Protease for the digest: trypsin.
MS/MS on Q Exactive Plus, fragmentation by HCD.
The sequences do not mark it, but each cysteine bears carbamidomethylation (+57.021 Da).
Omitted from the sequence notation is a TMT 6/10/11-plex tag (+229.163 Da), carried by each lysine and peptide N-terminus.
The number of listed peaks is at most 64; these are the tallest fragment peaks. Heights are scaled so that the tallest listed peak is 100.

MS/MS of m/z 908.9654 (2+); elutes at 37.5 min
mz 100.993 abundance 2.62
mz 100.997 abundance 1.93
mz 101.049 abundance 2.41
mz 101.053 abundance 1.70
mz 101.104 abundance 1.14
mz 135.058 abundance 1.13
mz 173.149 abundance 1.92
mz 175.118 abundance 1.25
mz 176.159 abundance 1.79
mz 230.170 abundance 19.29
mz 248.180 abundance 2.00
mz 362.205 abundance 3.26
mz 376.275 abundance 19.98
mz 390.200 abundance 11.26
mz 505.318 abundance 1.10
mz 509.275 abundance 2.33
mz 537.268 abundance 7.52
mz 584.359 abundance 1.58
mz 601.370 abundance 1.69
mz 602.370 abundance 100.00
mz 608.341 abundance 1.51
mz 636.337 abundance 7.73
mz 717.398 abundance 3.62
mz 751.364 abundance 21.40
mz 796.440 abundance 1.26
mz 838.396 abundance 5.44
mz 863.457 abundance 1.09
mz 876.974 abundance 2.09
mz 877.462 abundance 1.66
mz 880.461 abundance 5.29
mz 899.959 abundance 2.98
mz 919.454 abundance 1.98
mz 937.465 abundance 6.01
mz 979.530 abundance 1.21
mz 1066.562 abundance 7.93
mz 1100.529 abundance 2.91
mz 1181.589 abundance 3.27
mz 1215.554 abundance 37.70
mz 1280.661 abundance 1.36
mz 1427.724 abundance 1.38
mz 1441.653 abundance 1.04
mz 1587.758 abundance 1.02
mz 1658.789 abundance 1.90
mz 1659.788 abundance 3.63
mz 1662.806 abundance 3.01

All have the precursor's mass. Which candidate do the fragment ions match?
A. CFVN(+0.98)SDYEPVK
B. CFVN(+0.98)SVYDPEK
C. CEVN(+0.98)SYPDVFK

Best fit: B

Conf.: very high, 99%
Peak identities:
ion	m/z
y1	376.275
y2	505.318
y3	602.370
y4	717.398
y5	880.461
y6	979.530
y7	1066.562
y8	1181.589
y9	1280.661
y10	1427.724
b1	390.200
b2	537.268
b3	636.337
b4	751.364
b5	838.396
b6	937.465
b7	1100.529
b8	1215.554
b10	1441.653
y3-H2O	584.359
b6-H2O	919.454
a1	362.205
a2	509.275
a3	608.341
precursor-H2O(2+)	899.959
intact tag	230.170